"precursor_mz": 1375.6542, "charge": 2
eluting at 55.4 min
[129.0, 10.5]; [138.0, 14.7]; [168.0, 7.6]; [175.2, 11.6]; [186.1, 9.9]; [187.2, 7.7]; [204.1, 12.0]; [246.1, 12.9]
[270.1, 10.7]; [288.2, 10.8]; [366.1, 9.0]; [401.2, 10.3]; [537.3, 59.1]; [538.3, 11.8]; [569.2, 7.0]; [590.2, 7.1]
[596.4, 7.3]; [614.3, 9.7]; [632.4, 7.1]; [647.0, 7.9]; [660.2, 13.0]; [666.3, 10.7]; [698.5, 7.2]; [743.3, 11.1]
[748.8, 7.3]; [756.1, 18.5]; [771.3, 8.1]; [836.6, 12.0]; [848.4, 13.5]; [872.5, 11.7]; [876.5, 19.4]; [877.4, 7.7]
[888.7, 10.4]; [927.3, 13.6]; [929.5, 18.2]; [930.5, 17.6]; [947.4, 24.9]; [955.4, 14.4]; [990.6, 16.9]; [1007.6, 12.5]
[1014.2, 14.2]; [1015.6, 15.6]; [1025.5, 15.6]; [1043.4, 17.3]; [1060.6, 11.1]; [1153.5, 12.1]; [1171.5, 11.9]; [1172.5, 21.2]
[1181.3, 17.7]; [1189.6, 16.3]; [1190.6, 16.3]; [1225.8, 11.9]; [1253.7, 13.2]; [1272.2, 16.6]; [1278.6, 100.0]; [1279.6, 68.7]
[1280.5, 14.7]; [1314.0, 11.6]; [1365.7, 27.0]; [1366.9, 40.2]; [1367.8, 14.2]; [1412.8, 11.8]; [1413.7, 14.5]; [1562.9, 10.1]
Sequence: TSVLGSSEDAIEPVSPPEGMTEPGHAR
ID confidence: 0.99
Other possibilities: none
Modifications: none
Calculated monoisotopic mass: 2749.2865 Da
Mass error: +2.7 ppm
Species: Mus musculus
Neutral mass: 2749.294 Da
Order not shown by the fragments: T1-V3, G5-S7, E8-D9, P13-V14, P17-E18, G19-T21, P23-H25
Marked peaks: 175.2 = y1, 246.1 = y2, 537.3 = y5, 666.3 = y6, 955.4 = y9, 1181.3 = y11, 1278.6 = y12, 1365.7 = y13, 288.2 = b3, 401.2 = b4, 632.4 = b7, 876.5 = b9, 947.4 = b10, 1060.6 = b11, 1189.6 = b12, 366.1 = y3-17, 270.1 = b3-18, 614.3 = b7-18, 743.3 = b8-18, 929.5 = b10-18, 1171.5 = b12-18, 848.4 = a9, 1366.9 = precursor-18^2, 538.3 = y5 iso1, 877.4 = b9 iso1, 1279.6 = y12 iso1

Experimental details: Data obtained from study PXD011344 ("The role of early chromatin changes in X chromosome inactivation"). In terms of species, the sample is from Mus musculus. Sample details: strain: TX1072 female embryonic stem cell line or derived clone; material: embryonic stem cell nuclear extract; extract: anti-FLAG immunoprecipitation, on-bead digest. Protease for the digest: trypsin. Setup: Orbitrap Fusion, HCD. Fragment m/z values are accurate only to about 0.5.